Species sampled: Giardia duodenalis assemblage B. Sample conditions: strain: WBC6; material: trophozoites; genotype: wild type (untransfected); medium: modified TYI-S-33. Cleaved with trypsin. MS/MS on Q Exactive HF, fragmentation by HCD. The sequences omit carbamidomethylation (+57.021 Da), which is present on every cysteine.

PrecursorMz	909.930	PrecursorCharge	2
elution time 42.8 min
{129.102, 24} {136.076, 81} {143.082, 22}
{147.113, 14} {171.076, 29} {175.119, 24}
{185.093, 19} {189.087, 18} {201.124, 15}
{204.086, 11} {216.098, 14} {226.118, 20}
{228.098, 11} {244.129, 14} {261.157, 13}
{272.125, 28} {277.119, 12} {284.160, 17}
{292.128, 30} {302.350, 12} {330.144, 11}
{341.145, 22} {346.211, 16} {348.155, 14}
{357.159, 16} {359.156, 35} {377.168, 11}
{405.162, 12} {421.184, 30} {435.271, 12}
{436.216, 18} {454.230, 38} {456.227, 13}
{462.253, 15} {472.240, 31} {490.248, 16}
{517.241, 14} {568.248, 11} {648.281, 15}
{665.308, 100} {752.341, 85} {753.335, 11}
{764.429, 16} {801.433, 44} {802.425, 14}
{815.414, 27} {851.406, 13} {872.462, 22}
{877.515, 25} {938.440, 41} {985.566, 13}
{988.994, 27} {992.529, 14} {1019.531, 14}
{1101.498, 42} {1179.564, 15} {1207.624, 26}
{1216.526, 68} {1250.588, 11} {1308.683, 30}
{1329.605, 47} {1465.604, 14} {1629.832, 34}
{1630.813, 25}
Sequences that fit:
  STTSLIDYSVSPFCNK (prob. 0.99)
Chemical formula: C79H123N19O28S
Calculated monoisotopic mass: 1817.8506 Da
Intensity explained: 53%
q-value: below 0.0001
Neutral mass: 1817.845 Da
Fragment assignments: 129.102 = y1-H2O, 136.076 = immonium Y, 147.113 = y1, 171.076 = b2-H2O, 185.093 = int SP, 189.087 = b2, 201.124 = int SL, 244.129 = y2-NH3, 261.157 = y2, 272.125 = b3-H2O, 284.160 = int VSP, 359.156 = b4-H2O, 377.168 = b4, 421.184 = y3, 462.253 = a5, 472.240 = b5-H2O, 490.248 = b5, 568.248 = y4, 648.281 = y5-NH3, 665.308 = y5, 752.341 = y6, 851.406 = y7, 938.440 = y8, 1101.498 = y9, 1216.526 = y10, 1329.605 = y11